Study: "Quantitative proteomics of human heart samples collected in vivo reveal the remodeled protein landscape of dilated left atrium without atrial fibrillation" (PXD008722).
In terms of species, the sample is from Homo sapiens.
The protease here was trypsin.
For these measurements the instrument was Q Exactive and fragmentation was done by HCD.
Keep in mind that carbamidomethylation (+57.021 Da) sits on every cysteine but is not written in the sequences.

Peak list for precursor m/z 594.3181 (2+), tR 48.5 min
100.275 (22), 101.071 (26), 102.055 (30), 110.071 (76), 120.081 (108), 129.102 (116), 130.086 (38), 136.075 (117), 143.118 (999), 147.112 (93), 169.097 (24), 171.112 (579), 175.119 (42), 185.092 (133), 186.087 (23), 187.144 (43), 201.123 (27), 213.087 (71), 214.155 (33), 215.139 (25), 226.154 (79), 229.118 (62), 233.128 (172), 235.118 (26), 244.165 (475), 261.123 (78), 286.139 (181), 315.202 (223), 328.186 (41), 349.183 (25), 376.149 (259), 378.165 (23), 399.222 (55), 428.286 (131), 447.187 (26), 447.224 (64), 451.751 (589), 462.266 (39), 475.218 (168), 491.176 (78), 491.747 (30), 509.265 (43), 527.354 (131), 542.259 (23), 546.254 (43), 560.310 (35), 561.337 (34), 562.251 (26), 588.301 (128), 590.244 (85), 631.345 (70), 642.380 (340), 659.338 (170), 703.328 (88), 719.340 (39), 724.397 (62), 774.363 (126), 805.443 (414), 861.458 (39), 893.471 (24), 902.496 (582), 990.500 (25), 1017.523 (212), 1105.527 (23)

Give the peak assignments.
{"147.112": "y1", "244.165": "y2", "315.202": "y3", "428.286": "y4", "527.354": "y5", "642.380": "y6", "805.443": "y7", "902.496": "y8", "451.751": "y8++", "1017.523": "y9", "509.265": "y9++", "171.112": "b2", "286.139": "b3", "546.254": "b5", "129.102": "y1-H2O", "130.086": "y1-NH3", "226.154": "y2-H2O", "143.118": "a2", "169.097": "internal AP", "185.092": "internal DP-CO", "201.123": "internal LD-CO", "213.087": "internal DP", "229.118": "internal LD", "233.128": "internal PY-CO", "261.123": "internal PY", "328.186": "internal N(deam)VL", "376.149": "internal DPY", "378.165": "internal YN(deam)V", "399.222": "internal N(deam)VLA", "475.218": "internal PYN(deam)V", "491.176": "internal DPYN(deam)", "588.301": "internal PYN(deam)VL", "659.338": "internal PYN(deam)VLA", "136.075": "imm(Y)"}

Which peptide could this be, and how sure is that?
* GLDPYN(deam)VLAPK (near certain)

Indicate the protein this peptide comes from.
Cytochrome c oxidase subunit 5B, mitochondrial (COX5B, P10606), residues 58 to 68.

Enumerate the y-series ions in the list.
y1, y2, y3, y4, y5, y6, y7, y8 and y9.